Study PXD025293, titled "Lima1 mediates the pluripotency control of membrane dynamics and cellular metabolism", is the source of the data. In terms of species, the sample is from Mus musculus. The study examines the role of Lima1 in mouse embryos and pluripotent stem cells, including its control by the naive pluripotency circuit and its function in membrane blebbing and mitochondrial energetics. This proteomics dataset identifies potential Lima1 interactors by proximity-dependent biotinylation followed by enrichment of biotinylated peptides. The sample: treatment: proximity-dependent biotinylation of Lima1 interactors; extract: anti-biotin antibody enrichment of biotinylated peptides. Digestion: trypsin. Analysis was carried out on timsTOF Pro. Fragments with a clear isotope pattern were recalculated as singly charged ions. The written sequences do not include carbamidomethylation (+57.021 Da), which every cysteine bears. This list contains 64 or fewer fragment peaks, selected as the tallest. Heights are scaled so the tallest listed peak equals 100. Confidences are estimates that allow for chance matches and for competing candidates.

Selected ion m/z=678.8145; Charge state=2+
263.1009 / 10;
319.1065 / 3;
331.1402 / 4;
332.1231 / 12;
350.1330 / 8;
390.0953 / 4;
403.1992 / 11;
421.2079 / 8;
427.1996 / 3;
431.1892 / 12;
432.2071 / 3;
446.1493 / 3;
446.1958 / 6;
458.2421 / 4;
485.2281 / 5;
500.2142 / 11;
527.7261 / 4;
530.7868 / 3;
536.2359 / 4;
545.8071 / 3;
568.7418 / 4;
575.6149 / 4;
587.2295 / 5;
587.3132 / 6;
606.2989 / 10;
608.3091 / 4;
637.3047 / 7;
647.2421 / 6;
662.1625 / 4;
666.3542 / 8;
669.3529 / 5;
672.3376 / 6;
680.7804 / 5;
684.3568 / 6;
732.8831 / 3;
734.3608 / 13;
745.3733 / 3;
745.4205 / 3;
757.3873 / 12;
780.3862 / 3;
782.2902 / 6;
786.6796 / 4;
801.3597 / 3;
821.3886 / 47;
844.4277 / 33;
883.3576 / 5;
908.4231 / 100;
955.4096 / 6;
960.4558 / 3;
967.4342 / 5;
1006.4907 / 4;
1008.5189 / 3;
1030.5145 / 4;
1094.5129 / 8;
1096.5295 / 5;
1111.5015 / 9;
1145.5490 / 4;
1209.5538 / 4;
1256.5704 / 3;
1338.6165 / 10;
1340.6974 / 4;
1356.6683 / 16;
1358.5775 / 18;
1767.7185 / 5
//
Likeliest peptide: FDSVSSQNM(+15.99)GLR
Certainty: 0.99
Chemical formula: C55H89N17O21S
Protein match: Importin-5 (Ipo5, Q8BKC5)
Location: 137-148
Organism: Mus musculus
Neutral mass: 1355.614 Da
Residues the ladder does not order: N8-R12
Interpreted peaks:
606.2989 → y5+
734.3608 → y6+
821.3886 → y7+
908.4231 → y8+
1094.5129 → y10+
1209.5538 → y11+
263.1009 → b2+
350.1330 → b3+
536.2359 → b5+
757.3873 → y7-CH4SO+
844.4277 → y8-CH4SO+
446.1958 → y8-NH3++
1145.5490 → y11-CH4SO+
332.1231 → b3-H2O+
431.1892 → b4-H2O+
319.1065 → internal NM(+15.99)G